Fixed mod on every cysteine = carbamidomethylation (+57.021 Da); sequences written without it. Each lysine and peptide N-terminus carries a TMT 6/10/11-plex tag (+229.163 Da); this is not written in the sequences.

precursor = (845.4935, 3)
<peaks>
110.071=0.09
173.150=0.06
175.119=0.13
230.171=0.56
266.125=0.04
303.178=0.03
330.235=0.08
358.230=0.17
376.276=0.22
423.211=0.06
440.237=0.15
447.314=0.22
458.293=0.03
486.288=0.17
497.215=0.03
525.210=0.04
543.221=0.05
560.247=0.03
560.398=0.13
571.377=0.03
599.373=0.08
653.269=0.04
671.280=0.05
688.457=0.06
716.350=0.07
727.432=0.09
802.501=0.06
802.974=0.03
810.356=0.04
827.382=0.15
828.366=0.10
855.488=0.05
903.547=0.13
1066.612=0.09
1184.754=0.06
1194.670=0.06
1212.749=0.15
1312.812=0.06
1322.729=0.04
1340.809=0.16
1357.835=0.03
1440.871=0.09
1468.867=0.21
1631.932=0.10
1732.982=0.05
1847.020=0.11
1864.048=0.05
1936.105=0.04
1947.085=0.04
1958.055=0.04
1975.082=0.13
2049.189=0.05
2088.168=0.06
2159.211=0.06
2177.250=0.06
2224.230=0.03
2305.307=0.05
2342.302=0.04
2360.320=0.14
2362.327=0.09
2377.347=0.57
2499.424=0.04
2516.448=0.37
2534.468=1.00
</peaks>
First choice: QQLQQKQQYTNQLAK (0.99)
Modifications: only the fixed ones | Formula: C103[13C]12H191N28[15N]3O32 | Monoisotopic mass: 2533.4585 Da | Bond coverage: 14 of 14 | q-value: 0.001
Annotation:
<peaks>
110.071=0.09 <n/a>
173.150=0.06 <n/a>
175.119=0.13 <n/a>
230.171=0.56 <tag ion>
266.125=0.04 <n/a>
303.178=0.03 <n/a>
330.235=0.08 <a1>
358.230=0.17 <b1>
376.276=0.22 <y1>
423.211=0.06 <n/a>
440.237=0.15 <n/a>
447.314=0.22 <y2>
458.293=0.03 <a2>
486.288=0.17 <b2>
497.215=0.03 <n/a>
525.210=0.04 <n/a>
543.221=0.05 <n/a>
560.247=0.03 <n/a>
560.398=0.13 <y3>
571.377=0.03 <a3>
599.373=0.08 <b3>
653.269=0.04 <n/a>
671.280=0.05 <n/a>
688.457=0.06 <y4>
716.350=0.07 <n/a>
727.432=0.09 <b4>
802.501=0.06 <y5>
802.974=0.03 <n/a>
810.356=0.04 <n/a>
827.382=0.15 <n/a>
828.366=0.10 <n/a>
855.488=0.05 <b5>
903.547=0.13 <y6>
1066.612=0.09 <y7>
1184.754=0.06 <a6>
1194.670=0.06 <y8>
1212.749=0.15 <b6>
1312.812=0.06 <a7>
1322.729=0.04 <y9>
1340.809=0.16 <b7>
1357.835=0.03 <n/a>
1440.871=0.09 <a8>
1468.867=0.21 <b8>
1631.932=0.10 <b9>
1732.982=0.05 <b10>
1847.020=0.11 <b11>
1864.048=0.05 <n/a>
1936.105=0.04 <y12>
1947.085=0.04 <a12>
1958.055=0.04 <b12-NH3>
1975.082=0.13 <b12>
2049.189=0.05 <y13>
2088.168=0.06 <b13>
2159.211=0.06 <b14>
2177.250=0.06 <y14>
2224.230=0.03 <n/a>
2305.307=0.05 <n/a>
2342.302=0.04 <n/a>
2360.320=0.14 <n/a>
2362.327=0.09 <n/a>
2377.347=0.57 <n/a>
2499.424=0.04 <n/a>
2516.448=0.37 <n/a>
2534.468=1.00 <p>
</peaks>

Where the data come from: Taxon: Homo sapiens. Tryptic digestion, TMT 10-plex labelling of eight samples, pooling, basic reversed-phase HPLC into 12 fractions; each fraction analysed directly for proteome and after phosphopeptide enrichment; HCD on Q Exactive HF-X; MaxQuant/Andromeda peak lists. Sample conditions: strain: iPSC line with NKX2-1 GFP and SFTPC tdTomato reporters; material: iPSC-derived alveolar epithelial type 2 cells; genotype: doxycycline-inducible KRAS G12D in AAVS1; extract: whole proteome; tmt mix: doxycycline vs vehicle. Digestion enzyme: trypsin. Instrument = Q Exactive HF-X. These are deconvoluted peaks, so an ion of higher charge, the precursor included, can appear at its 1+ m/z.